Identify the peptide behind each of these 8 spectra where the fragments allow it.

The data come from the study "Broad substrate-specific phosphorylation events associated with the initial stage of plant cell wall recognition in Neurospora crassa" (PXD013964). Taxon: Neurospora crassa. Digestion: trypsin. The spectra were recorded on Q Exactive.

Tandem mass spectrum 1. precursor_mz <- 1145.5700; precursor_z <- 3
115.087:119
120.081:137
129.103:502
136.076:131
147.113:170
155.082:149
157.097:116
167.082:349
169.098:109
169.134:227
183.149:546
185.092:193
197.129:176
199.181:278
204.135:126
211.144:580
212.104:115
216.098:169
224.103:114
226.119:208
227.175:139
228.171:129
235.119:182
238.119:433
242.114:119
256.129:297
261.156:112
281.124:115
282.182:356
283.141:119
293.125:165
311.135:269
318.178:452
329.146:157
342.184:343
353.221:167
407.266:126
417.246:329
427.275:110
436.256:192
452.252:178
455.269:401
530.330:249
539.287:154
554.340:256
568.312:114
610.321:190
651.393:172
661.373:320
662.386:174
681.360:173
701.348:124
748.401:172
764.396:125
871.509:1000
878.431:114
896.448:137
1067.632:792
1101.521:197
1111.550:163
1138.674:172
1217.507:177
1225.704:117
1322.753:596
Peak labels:
129.103 → y1-H2O
136.076 → imm(Y)
147.113 → y1
211.144 → b2-NH3
224.103 → int. PGS-H2O
228.171 → b2
238.119 → int. PSA-H2O
242.114 → int. PGS
256.129 → int. PSA
261.156 → y2
282.182 → int. PLA
318.178 → y3
329.146 → int. PGSS
342.184 → int. PIM
353.221 → int. PLAA
407.266 → int. PVPI
417.246 → y4
436.256 → y8 2+
452.252 → int. PSAPV
455.269 → int. PIML
530.330 → y5
539.287 → int. PGSSPL
554.340 → int. PIMLV
568.312 → int. PLAATN
651.393 → int. PVPIML
661.373 → y6
701.348 → b7-H3PO4
871.509 → y8
1067.632 → y10
1138.674 → y11
1217.507 → b11
1225.704 → y12
1322.753 → y13
Potential peptides:
  VKESTSS[Phospho]PSAYPGSSPLAATNPSAPVPIMLVGNK [tentative]
  VKES[Phospho]TSSPSAYPGSSPLAATNPSAPVPIMLVGNK [doubtful]
  VKESTS[Phospho]SPSAYPGSSPLAATNPSAPVPIMLVGNK [doubtful]
  VKESTSSPS[Phospho]AYPGSSPLAATNPSAPVPIMLVGNK [doubtful]
The site of the modification is ambiguous.

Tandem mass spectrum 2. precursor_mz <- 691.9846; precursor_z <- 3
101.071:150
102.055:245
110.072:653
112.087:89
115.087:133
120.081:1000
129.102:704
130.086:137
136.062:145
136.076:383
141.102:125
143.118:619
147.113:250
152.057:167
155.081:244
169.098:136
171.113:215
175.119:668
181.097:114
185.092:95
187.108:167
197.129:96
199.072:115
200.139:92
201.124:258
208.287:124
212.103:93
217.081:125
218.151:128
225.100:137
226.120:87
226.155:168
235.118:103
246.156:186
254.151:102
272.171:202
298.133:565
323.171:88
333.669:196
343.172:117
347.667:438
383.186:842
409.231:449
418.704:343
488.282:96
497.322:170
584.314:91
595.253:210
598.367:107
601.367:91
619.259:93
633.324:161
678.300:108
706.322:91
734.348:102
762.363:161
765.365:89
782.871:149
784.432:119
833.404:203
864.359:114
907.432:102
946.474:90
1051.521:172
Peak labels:
102.055 → imm(E)
110.072 → imm(H)
112.087 → imm(R-NH3)
175.119 → y1
272.171 → y2
298.133 → b5 2+
343.172 → b3
347.667 → b6 2+
383.186 → b7 2+
418.704 → b8 2+
497.322 → y4
595.253 → b5
598.367 → y5
765.365 → b7
784.432 → y7
907.432 → b9
Potential peptides:
  RADHDVAAASS[Phospho]EGETPKPR [tentative]
  RADHDVAAAS[Phospho]SEGETPKPR [tentative]
The site of the modification is ambiguous.
Protein: Uncharacterized protein (NCU00388, Q7RYS2)

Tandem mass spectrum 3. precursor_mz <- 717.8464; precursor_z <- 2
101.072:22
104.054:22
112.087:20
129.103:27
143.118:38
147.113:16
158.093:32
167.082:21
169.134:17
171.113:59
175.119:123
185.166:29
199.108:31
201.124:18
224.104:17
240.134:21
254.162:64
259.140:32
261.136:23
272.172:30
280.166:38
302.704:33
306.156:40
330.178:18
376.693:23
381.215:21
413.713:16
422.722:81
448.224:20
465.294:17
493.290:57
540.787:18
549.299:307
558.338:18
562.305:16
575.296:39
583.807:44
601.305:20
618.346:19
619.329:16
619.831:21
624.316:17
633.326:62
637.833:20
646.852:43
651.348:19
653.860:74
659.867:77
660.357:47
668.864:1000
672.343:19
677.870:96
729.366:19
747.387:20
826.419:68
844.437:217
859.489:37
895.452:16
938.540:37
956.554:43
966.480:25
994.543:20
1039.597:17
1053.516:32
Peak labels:
101.072 → imm(Q)
112.087 → imm(R-NH3)
143.118 → a2
158.093 → y1-NH3
171.113 → b2
175.119 → y1
201.124 → int. LS
254.162 → y2-H2O
272.172 → y2
413.713 → y8 2+
448.224 → y9-H3PO4 2+
601.305 → y5
672.343 → y6
729.366 → y7
826.419 → y8
966.480 → y10-H3PO4
1053.516 → y11-H3PO4
Potential peptides:
  GLLSAS[Phospho]PGANSQPR [fairly confident]
  VAS[Phospho]PRPPTAMATR [doubtful]
PTMs: phosphorylation on S6
Calculated monoisotopic mass: 1433.6664 Da
Explained intensity: 18%
Backbone bonds with an ion: 7 of 13
Protein: Elongin-A (NCU03308, Q7SEN6)

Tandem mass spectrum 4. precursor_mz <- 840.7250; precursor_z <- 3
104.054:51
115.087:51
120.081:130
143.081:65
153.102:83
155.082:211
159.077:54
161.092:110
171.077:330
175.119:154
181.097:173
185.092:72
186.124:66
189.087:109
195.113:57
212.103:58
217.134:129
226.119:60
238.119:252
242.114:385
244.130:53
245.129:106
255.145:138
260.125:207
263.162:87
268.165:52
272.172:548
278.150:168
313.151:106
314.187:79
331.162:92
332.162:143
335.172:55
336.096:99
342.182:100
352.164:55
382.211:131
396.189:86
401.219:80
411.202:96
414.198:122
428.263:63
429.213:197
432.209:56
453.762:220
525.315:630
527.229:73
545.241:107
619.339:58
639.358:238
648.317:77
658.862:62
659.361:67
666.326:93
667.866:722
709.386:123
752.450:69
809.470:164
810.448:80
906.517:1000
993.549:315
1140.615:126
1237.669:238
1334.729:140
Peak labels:
104.054 → imm(M)
115.087 → int. AA-CO
120.081 → imm(F)
143.081 → int. AA
155.082 → int. PG
159.077 → int. SA
161.092 → a2
171.077 → b2-H2O
175.119 → y1
185.092 → int. SP
186.124 → y3 2+
189.087 → b2
195.113 → int. PP
212.103 → int. NP
217.134 → int. PF-CO
226.119 → int. AAT-H2O
242.114 → b3-H2O
244.130 → int. AAT
245.129 → int. PF
255.145 → y2-NH3
260.125 → b3
263.162 → y5 2+
268.165 → int. PGL
272.172 → y2
313.151 → b4-H2O
331.162 → b4
332.162 → int. PFS
336.096 → int. PGT[Phospho]
342.182 → int. PPF
382.211 → int. PGLN
414.198 → b5-H2O
428.263 → y4
429.213 → int. PPFS
432.209 → b5
453.762 → y9 2+
525.315 → y5
545.241 → b6-H2O
619.339 → y12 2+
639.358 → y6
658.862 → y13-H2O 2+
659.361 → y13-H2O 2+ isotope
667.866 → y13 2+
709.386 → y14-H3PO4 2+
752.450 → y7
809.470 → y8
906.517 → y9
993.549 → y10
1140.615 → y11
1237.669 → y12
1334.729 → y13
Potential peptides:
  TSAATMSSNPGT[Phospho]PPFSPGLNPGVPR [leaning]
  TSAATMSS[Phospho]NPGTPPFSPGLNPGVPR [doubtful]
  TSAATMS[Phospho]SNPGTPPFSPGLNPGVPR [doubtful]
The site of the modification is ambiguous.
Protein: DUF1688-domain-containing protein (NCU01240, V5IMX0)

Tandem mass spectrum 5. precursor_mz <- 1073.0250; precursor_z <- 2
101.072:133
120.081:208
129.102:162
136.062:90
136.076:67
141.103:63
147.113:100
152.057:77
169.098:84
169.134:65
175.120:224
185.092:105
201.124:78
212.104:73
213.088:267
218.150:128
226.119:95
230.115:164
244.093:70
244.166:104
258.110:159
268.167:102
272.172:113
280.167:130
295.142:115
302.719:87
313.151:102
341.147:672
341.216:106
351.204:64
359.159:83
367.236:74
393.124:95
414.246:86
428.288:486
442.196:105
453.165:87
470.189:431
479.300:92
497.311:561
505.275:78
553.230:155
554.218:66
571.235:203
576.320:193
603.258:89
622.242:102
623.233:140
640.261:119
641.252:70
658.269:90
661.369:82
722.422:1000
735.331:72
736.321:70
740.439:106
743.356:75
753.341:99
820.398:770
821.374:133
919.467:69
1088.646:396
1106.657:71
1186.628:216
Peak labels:
101.072 → imm(Q)
129.102 → y1-H2O
147.113 → y1
201.124 → y2-NH3
218.150 → y2
268.167 → int. PVA
341.147 → int. PDQ
359.159 → int. QET
367.236 → int. PVAV
428.288 → y4
442.196 → int. TPDQ
470.189 → int. PDQE
497.311 → y5-H3PO4
571.235 → int. PDQET
603.258 → int. PQS[Phospho]PI
640.261 → b6-H2O
658.269 → b6
722.422 → y7-H3PO4
820.398 → y7
919.467 → y8
1088.646 → y11-H3PO4
1186.628 → y11
Potential peptides:
  STPDQETSLPVAVPQS[Phospho]PIAK [fairly confident]
PTMs: phosphorylation on S16
Calculated monoisotopic mass: 2144.0402 Da
Explained intensity: 57%
Backbone bonds with an ion: 7 of 19
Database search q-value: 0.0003
Protein: Involucrin repeat protein (NCU02793, V5IRA6)

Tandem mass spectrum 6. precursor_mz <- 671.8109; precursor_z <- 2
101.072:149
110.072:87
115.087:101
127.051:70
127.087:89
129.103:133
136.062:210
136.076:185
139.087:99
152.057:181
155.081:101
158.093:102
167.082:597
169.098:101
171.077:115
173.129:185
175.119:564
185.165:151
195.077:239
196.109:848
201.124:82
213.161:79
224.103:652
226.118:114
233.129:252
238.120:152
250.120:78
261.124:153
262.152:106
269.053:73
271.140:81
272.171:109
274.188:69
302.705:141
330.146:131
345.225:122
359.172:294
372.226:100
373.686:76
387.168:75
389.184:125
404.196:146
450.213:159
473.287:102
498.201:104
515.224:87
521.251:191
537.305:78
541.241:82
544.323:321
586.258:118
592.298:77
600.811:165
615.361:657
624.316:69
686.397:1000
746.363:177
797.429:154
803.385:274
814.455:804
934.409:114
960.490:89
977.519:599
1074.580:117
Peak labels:
101.072 → imm(Q)
136.076 → imm(Y)
158.093 → y1-NH3
171.077 → b2-H3PO4
175.119 → y1
269.053 → b2
271.140 → int. QAA
274.188 → y2
345.225 → y3
389.184 → int. PYQ
473.287 → y4
544.323 → y5
615.361 → y6
686.397 → y7
797.429 → y8-NH3
814.455 → y8
960.490 → y9-NH3
977.519 → y9
1074.580 → y10
Potential peptides:
  TS[Phospho]PYQAAAQAVR [fairly confident]
  T[Phospho]SPYQAAAQAVR [doubtful]
The site of the modification is ambiguous.
PTMs: phosphorylation on S2
Calculated monoisotopic mass: 1341.6078 Da
Explained intensity: 42%
Backbone bonds with an ion: 10 of 11
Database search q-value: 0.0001
Protein: DNA methylation modulator-2 (dmm-2, V5INX9)

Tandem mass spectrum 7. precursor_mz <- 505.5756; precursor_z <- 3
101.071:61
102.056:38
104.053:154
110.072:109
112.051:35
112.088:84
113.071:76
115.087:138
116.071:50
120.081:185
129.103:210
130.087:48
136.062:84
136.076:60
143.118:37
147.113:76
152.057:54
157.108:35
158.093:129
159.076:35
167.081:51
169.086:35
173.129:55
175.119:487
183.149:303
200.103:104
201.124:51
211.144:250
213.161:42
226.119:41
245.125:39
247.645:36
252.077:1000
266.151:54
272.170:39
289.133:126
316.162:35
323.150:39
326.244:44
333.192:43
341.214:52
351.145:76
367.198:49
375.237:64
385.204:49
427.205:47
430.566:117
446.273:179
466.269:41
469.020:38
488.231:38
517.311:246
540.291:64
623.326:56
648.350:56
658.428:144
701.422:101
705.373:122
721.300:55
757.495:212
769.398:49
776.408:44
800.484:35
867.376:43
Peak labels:
104.053 → imm(M)
112.088 → imm(R-NH3)
157.108 → y1-H2O
158.093 → y1-NH3
175.119 → y1
316.162 → y6-NH3 2+
375.237 → y3
385.204 → b8-H3PO4 2+
427.205 → b4-H3PO4
446.273 → y4
517.311 → y5
540.291 → b5-H3PO4
648.350 → y6
705.373 → y7
721.300 → b6-H2O
769.398 → b8-H3PO4
776.408 → y8
867.376 → b8
Potential peptides:
  NRSS[Phospho]LTAGMAASLR [tentative]
  NRS[Phospho]SLTAGMAASLR [doubtful]
The site of the modification is ambiguous.
Protein: Autophagy-related protein 13 (NCU04840, Q7S6J5)

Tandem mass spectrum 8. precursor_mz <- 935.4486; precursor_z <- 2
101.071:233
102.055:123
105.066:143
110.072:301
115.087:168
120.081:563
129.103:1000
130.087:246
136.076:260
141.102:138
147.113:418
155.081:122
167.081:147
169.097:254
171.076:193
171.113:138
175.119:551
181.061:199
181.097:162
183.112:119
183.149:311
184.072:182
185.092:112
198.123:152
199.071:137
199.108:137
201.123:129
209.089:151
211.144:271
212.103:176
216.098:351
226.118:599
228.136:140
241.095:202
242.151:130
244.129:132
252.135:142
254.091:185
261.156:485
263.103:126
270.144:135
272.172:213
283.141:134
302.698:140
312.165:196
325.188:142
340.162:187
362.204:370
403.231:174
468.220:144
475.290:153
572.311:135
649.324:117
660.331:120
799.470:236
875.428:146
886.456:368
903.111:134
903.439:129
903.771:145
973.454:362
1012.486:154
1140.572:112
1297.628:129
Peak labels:
101.071 → imm(Q)
120.081 → imm(F)
129.103 → y1-H2O
130.087 → y1-NH3
147.113 → y1
184.072 → b3-H3PO4
241.095 → b4-H3PO4
244.129 → y2-NH3
261.156 → y2
325.188 → int. PLN
340.162 → b5-H3PO4
362.204 → y3
468.220 → b6-H3PO4
475.290 → y4
649.324 → b13-H3PO4 2+
799.470 → y7
886.456 → parent-H3PO4 2+
973.454 → b10-H3PO4
1297.628 → b13-H3PO4
Potential peptides:
  S[Phospho]GGGVQFSRDPLNLTNK [leaning]
  SGGGVQFS[Phospho]RDPLNLTNK [doubtful]
The site of the modification is ambiguous.
Protein: Ribosomal eL28/Mak16 domain-containing protein (NCU06210, Q7SBB3)